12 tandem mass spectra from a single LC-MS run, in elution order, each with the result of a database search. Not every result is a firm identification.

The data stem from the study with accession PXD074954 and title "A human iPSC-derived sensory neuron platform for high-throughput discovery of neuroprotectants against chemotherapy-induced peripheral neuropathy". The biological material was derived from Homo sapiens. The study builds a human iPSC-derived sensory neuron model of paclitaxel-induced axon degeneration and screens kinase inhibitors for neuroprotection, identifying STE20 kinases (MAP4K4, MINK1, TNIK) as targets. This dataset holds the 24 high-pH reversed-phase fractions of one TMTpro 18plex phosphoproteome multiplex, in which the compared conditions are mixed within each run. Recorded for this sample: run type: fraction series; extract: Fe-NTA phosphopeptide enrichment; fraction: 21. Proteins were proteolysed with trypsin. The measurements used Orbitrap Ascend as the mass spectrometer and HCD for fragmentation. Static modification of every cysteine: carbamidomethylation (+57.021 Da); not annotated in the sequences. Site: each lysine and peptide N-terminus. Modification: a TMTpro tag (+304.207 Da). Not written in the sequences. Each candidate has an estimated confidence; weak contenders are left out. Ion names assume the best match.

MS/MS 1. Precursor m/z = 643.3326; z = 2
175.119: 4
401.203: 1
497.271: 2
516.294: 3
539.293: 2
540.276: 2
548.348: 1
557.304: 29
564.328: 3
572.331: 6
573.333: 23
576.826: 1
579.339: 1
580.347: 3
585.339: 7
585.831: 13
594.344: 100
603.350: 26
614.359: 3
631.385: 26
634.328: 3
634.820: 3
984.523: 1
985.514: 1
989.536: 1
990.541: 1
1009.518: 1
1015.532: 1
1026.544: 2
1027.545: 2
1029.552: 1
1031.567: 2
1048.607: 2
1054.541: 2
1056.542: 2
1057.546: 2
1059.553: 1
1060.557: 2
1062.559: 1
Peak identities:
y1	175.119
y5-H2O	539.293
y5-NH3	540.276
b2	548.348
y5	557.304
precursor-H3PO4++	594.344
b3-H3PO4	631.385
precursor-H2O++	634.328
precursor-NH3++	634.820
Leading candidate: SRT(+79.97)PPTSR, probability 0.90
Theoretical neutral mass: 1284.6512 Da; Error: -0.4 ppm; Protein: Serine/arginine repetitive matrix protein 2 (SRRM2, Q9UQ35); Position in protein: 1842-1849

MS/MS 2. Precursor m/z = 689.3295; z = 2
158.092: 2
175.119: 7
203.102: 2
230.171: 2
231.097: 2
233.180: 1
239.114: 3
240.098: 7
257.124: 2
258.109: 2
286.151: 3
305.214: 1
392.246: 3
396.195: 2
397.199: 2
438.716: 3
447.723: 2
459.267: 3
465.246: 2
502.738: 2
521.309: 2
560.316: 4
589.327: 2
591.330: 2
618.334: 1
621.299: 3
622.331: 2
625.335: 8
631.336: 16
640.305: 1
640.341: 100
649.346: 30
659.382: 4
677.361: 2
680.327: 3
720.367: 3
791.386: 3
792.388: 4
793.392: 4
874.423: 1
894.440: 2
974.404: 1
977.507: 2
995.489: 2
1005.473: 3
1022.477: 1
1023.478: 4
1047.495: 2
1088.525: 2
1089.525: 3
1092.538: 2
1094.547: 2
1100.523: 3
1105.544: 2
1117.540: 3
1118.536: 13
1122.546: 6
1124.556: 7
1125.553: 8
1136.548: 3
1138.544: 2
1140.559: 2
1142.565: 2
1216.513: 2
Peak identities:
y1-NH3	158.092
y1	175.119
y2-NH3	286.151
whole tag	305.214
y4	459.267
b1	465.246
y5	560.316
b3-H3PO4	621.299
precursor-H3PO4++	640.341
y6	659.382
precursor-H2O++	680.327
b4-H3PO4	720.367
b7-H3PO4	977.507
Leading candidate: CSS(+79.97)VTGVQR, probability 0.50; else CS(+79.97)SVTGVQR, probability 0.50
Protein: TBC1 domain family member 4 (TBC1D4, O60343); Position in protein: 316-324

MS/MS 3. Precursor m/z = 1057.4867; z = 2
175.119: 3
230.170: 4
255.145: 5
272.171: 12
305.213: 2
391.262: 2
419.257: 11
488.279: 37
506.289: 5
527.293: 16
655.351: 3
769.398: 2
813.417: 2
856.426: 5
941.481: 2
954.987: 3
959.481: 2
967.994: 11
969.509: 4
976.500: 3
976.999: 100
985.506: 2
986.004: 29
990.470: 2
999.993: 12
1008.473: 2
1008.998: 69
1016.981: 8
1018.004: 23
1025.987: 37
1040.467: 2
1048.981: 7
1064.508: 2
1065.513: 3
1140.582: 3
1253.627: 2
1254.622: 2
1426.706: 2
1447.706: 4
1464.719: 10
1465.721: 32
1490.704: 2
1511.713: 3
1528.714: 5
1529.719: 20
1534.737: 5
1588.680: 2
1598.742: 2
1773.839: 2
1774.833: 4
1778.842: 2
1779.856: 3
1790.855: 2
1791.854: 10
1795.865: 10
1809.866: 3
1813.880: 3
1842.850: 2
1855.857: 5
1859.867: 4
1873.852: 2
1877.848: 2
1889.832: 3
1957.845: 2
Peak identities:
y1	175.119
y2-NH3	255.145
y2	272.171
whole tag	305.213
a1	391.262
b1	419.257
b2-H3PO4	488.279
y5	527.293
y6	655.351
y7	769.398
b5-H3PO4	813.417
y8	856.426
y9	969.509
precursor-NH3++	1048.981
y12-CH4SO	1253.627
y12-CH4SO iso1	1254.622
y14-CH4SO	1464.719
y14	1528.714
Leading candidate: NS(+79.97)PNNM(+15.99)SLSNQPGTPR, probability 0.98
Theoretical neutral mass: 2112.9584 Da; Error: +0.2 ppm; Protein: Single-stranded DNA-binding protein 2 (SSBP2, P81877); Position in protein: 320-335

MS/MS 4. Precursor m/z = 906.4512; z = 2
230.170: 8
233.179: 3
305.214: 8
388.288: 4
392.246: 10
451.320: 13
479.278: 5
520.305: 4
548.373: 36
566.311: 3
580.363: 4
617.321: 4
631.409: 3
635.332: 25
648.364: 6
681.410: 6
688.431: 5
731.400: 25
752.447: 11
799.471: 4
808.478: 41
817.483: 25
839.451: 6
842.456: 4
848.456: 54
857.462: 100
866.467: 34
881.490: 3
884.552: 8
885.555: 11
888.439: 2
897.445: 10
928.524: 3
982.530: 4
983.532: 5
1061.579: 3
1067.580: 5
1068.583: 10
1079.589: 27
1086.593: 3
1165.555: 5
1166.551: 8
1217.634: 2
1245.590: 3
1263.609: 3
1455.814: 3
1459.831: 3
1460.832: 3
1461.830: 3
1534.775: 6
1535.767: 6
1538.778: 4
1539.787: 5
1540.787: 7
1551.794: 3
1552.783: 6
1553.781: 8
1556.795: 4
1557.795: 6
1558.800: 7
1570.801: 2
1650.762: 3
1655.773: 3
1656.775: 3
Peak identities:
whole tag	305.214
b1	392.246
y1	451.320
b2	479.278
b3	566.311
y2	580.363
b4-H3PO4	635.332
y3	681.410
y4	752.447
precursor-H3PO4++	857.462
y5	881.490
precursor-H2O++	897.445
y6	982.530
y6 iso1	983.532
y7-H2O	1061.579
y7	1079.589
b10-H3PO4	1263.609
Leading candidate: SSSS(+79.97)PTEATEK, probability 0.98
Theoretical neutral mass: 1810.8847 Da; Error: +1.7 ppm; Protein: C-type mannose receptor 2 (MRC2, Q9UBG0); Position in protein: 1455-1465

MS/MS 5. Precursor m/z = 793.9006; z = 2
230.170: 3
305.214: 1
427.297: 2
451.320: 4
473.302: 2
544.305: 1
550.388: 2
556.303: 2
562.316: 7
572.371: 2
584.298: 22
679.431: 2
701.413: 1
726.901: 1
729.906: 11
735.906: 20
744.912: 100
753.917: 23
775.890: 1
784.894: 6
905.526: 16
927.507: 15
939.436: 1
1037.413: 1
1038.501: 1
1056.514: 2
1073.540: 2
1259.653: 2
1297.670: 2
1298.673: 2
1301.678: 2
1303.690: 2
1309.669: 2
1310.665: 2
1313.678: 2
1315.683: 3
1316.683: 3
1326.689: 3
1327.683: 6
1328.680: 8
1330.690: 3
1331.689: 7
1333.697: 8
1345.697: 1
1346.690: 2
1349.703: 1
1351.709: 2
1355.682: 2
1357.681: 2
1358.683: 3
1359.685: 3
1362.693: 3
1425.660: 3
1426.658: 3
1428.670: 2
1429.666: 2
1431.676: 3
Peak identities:
whole tag	305.214
y1	451.320
y2	550.388
y3	679.431
precursor-H3PO4++	744.912
precursor-H2O++	784.894
b6-H3PO4	939.436
b6	1037.413
b7-H3PO4	1038.501
Leading candidate: SYDT(+79.97)GEVK, probability 0.55; else S(+79.97)YDTGEVK, probability 0.35
Protein: Titin (TTN, Q8WZ42); Position in protein: 1904-1911

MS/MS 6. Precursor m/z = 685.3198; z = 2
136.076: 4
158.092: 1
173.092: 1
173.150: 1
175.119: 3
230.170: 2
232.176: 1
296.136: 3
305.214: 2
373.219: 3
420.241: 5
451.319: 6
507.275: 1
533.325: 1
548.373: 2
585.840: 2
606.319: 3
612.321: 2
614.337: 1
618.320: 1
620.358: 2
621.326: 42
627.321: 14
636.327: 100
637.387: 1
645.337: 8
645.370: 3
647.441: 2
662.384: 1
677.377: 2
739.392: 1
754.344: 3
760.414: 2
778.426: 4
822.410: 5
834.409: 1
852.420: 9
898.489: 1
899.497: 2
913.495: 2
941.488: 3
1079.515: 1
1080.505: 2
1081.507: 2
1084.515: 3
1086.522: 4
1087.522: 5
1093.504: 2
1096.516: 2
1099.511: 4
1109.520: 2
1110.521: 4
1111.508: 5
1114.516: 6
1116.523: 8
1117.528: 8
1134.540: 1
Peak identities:
imm(Y)	136.076
y1-NH3	158.092
y1	175.119
whole tag	305.214
b1	420.241
b2	507.275
b3	620.358
precursor-H3PO4++	636.327
b4	677.377
b5-H2O	760.414
b5	778.426
y8-H3PO4	852.420
a6	913.495
b6	941.488
Leading candidate: DSLGTYS(+79.97)SR, probability 0.55; else DSLGTYSS(+79.97)R, probability 0.45
Protein: 182 kDa tankyrase-1-binding protein (TNKS1BP1, Q9C0C2); Position in protein: 871-879

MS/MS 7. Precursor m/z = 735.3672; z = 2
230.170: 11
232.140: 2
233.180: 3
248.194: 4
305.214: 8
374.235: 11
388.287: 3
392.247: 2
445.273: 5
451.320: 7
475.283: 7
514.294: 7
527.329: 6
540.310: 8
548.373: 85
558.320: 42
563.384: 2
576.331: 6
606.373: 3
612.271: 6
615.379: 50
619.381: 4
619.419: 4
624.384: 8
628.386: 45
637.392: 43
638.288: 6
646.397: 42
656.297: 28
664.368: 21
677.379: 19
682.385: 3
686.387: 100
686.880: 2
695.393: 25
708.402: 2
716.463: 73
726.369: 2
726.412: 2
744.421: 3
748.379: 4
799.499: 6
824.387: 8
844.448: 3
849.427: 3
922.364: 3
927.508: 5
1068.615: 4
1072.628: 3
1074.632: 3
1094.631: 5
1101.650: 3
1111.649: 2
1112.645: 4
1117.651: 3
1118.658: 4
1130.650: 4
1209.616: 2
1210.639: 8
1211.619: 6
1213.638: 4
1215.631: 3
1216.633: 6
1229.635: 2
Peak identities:
whole tag	305.214
b1	392.247
y1	451.320
b2-H3PO4	475.283
y2	548.373
b3-H3PO4	656.297
precursor-H3PO4++	686.387
y4	716.463
precursor-H2O++	726.369
y5-H3PO4	799.499
b5-H3PO4	824.387
b5	922.364
Leading candidate: ST(+79.97)T(+79.97)PAPK, probability 0.85; else S(+79.97)TT(+79.97)PAPK, probability 0.15
Theoretical neutral mass: 1468.7225 Da; Error: -1.8 ppm; Protein: Serine/arginine repetitive matrix protein 2 (SRRM2, Q9UQ35); Position in protein: 250-256

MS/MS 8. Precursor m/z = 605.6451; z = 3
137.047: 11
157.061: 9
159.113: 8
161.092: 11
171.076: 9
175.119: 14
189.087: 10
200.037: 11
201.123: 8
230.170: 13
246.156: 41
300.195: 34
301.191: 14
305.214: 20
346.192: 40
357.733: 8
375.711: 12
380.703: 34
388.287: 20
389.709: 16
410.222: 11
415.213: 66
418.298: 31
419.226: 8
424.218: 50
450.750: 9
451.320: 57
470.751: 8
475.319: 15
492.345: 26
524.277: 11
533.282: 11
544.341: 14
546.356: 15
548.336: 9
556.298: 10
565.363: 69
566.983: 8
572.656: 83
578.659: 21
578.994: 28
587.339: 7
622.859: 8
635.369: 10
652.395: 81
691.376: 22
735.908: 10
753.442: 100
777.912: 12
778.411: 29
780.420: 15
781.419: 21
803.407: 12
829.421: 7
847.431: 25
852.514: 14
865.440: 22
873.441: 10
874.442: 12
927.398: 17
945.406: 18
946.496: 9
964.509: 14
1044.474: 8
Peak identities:
whole tag	305.214
b1	418.298
y1	451.320
b2	475.319
b3-H3PO4	544.341
y2-NH3	548.336
y2	565.363
y3-NH3	635.369
y3	652.395
b4-H3PO4	691.376
y4	753.442
b5-H3PO4	778.411
y5	852.514
b6-H3PO4	865.440
b6-H2O	945.406
b7-H3PO4	964.509
b7-H2O	1044.474
Leading candidate: IGS(+79.97)M(+15.99)SSVTSNK, probability 0.95
Theoretical neutral mass: 1813.9142 Da; Error: -0.4 ppm; Protein: Protein ITPRID2 (ITPRID2, P28290); Position in protein: 268-278

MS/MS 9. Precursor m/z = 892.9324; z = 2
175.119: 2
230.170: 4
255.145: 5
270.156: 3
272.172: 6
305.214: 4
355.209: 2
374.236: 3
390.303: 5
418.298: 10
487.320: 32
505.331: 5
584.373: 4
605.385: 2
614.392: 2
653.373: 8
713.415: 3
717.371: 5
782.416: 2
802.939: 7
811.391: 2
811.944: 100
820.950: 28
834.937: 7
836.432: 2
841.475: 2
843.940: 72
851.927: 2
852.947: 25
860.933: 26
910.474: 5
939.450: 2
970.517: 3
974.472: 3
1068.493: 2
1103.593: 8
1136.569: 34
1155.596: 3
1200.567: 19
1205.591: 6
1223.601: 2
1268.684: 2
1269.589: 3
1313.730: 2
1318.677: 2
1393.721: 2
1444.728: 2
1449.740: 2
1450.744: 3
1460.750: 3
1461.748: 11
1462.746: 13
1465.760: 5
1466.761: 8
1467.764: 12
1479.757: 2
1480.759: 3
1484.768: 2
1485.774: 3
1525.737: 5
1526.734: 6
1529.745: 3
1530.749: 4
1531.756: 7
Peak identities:
y1	175.119
y2-NH3	255.145
y2	272.172
whole tag	305.214
y3-CH4SO	355.209
a1	390.303
b1	418.298
b2-H3PO4	487.320
b3-H3PO4	584.373
y6-CH4SO	653.373
b4-H3PO4	713.415
y6	717.371
y7-CH4SO	782.416
b4	811.391
b5-H3PO4	841.475
precursor-H3PO4++	843.940
precursor-CH4SO++	860.933
y8-CH4SO	910.474
b5	939.450
b6-H3PO4	970.517
y8	974.472
b6	1068.493
y10-CH4SO	1136.569
b8-H3PO4	1155.596
y10	1200.567
b9-H3PO4	1268.684
y11-H3PO4	1269.589
Leading candidate: LS(+79.97)PEQEGQLM(+15.99)PR, probability 0.99
Theoretical neutral mass: 1783.8500 Da; Error: +0.1 ppm; Protein: Integrator complex subunit 1 (INTS1, Q8N201); Position in protein: 306-317

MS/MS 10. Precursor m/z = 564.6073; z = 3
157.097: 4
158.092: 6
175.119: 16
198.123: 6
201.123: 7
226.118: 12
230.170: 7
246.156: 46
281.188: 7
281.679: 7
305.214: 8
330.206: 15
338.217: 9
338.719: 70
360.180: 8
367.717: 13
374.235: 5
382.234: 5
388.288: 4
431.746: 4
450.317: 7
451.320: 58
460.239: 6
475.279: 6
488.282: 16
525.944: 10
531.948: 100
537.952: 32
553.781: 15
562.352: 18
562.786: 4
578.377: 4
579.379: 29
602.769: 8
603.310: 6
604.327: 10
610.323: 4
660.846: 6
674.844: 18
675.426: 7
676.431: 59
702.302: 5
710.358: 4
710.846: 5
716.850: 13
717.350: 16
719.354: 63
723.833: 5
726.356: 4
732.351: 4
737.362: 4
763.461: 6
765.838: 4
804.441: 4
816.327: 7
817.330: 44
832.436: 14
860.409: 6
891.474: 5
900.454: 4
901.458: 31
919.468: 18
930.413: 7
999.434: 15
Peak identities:
y1-NH3	158.092
y1	175.119
y2	246.156
whole tag	305.214
b4-H3PO4++	367.717
b5-H3PO4++	431.746
y4	488.282
precursor-H3PO4+++	531.948
b7-H3PO4++	553.781
b7++	602.769
y5	603.310
b8-H3PO4++	610.323
b9-H3PO4++	674.844
b10-H3PO4++	710.358
b9++	723.833
y6	732.351
y7	860.409
Leading candidate: FRGS(+79.97)QEDLEAR, probability 0.99
Theoretical neutral mass: 1690.8001 Da; Error: +0.0 ppm; Protein: Phosphatidylinositol polyphosphate 5-phosphatase type IV (INPP5E, Q9NRR6); Position in protein: 96-106

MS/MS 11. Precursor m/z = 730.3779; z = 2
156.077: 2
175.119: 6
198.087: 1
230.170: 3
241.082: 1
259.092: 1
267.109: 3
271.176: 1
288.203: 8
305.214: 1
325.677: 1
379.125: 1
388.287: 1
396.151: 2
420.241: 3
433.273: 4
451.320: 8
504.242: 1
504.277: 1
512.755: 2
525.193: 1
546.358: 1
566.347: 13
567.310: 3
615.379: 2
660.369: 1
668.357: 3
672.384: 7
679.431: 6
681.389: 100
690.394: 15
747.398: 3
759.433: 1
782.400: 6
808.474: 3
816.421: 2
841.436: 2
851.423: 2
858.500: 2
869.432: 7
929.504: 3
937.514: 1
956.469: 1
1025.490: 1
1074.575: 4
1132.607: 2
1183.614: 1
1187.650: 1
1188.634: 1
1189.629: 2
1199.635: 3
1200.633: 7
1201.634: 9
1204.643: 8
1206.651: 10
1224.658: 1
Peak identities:
y1	175.119
y2-NH3	271.176
y2	288.203
whole tag	305.214
b1	433.273
y4	504.277
b2	546.358
b3-H3PO4	615.379
y6	660.369
precursor-H3PO4++	681.389
y7	747.398
b5-H3PO4	759.433
y8-H3PO4	816.421
b6-H3PO4	858.500
y9-H3PO4	929.504
b6	956.469
b7-H2O	1025.490
b8-H3PO4	1074.575
b9-H3PO4	1187.650
Leading candidate: QLS(+79.97)SGVSEIR, probability 0.98
Theoretical neutral mass: 1458.7404 Da; Error: +0.6 ppm; Protein: Heat shock protein beta-1 (HSPB1, P04792); Position in protein: 80-89

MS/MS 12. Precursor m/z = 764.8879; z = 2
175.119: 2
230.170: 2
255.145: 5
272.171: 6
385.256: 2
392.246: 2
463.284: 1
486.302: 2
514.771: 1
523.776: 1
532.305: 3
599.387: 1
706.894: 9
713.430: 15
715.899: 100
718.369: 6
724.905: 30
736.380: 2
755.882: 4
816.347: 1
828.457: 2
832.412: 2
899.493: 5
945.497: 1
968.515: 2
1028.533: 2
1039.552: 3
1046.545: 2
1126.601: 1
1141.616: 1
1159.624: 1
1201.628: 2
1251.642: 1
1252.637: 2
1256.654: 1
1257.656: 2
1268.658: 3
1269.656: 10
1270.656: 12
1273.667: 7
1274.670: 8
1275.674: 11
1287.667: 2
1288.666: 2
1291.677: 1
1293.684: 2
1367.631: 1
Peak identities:
y1	175.119
y2-NH3	255.145
y2	272.171
y3	385.256
b1	392.246
b2	463.284
y4	486.302
b3-H3PO4	532.305
y5	599.387
y6	713.430
precursor-H3PO4++	715.899
b5-H3PO4	718.369
precursor-H2O++	755.882
b5	816.347
y7	828.457
b6-H3PO4	832.412
y8	899.493
b7-H3PO4	945.497
y9-H3PO4	968.515
y10-H3PO4	1039.552
b8-H3PO4	1046.545
b9-H3PO4	1159.624
Leading candidate: SAS(+79.97)ADNLTLPR, probability 0.99
Theoretical neutral mass: 1527.7619 Da; Error: -0.4 ppm; Protein: Cyclin-Y (CCNY, Q8ND76); Position in protein: 324-334